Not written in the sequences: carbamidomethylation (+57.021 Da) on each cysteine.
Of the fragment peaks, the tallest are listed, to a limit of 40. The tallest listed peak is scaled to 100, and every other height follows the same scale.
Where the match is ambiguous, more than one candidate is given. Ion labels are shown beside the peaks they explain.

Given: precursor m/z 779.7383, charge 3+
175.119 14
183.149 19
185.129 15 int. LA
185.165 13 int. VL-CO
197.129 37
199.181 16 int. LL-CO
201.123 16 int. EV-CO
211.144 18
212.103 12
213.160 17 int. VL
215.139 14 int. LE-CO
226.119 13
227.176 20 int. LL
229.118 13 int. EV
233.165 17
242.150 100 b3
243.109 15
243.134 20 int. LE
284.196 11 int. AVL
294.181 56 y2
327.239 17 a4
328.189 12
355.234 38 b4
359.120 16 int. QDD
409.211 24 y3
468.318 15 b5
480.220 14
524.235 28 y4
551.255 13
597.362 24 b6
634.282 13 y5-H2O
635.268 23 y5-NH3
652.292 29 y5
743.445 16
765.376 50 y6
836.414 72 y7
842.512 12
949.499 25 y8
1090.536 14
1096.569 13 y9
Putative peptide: AAVLLEVNSQTDFLALQDDFK, probability 99%
Mods: none | Calculated monoisotopic mass: 2336.1900 Da | Precursor mass error: +1.3 ppm | Matched intensity: 76% | Cleavages seen: 12 of 20 | Precursor neutral mass: 2336.193 Da | Order taken from the database: A1-V3, V7-D12, F20-K21

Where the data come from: The protease here was trypsin. Recorded with HCD fragmentation (instrument: Q Exactive).